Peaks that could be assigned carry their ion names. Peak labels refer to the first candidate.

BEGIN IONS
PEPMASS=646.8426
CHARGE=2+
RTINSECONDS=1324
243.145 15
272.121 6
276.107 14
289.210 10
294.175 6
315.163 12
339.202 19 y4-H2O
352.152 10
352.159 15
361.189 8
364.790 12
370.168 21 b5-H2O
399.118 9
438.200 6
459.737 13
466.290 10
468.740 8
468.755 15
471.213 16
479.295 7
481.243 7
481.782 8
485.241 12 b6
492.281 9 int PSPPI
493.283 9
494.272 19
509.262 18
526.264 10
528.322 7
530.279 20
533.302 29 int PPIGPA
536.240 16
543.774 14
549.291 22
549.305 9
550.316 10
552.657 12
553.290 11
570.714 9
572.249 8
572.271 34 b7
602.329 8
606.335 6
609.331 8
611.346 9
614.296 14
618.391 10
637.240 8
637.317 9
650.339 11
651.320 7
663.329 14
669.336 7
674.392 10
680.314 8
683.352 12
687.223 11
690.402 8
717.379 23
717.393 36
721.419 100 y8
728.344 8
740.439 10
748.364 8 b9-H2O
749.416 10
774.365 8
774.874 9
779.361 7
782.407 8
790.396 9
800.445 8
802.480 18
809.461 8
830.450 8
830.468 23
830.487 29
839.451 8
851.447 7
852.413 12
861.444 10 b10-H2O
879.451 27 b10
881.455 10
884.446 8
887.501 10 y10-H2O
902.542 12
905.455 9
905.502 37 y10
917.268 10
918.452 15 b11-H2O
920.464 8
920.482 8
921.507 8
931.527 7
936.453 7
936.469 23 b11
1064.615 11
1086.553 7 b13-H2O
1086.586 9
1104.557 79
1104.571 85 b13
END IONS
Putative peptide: AGSATPSPPIGPALG (0.90)
Molecular formula: C57H93N15O19
Calculated mass: 1291.6772 Da
Share of listed intensity explained: 31%
Bonds covered: 6 of 14
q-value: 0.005
Protein match: Large ribosomal subunit protein uL11 (rplK, Q9AAF9)
Residues: 15-29
Protein's organism: Caulobacter vibrioides
Peptide ends: one end was not made by the enzyme

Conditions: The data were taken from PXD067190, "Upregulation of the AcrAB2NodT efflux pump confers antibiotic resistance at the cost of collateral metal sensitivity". Organism(s): Caulobacter vibrioides. Experimental condition: material: whole cells (total protein fraction). Protease used: trypsin. Instrument used: timsTOF Pro.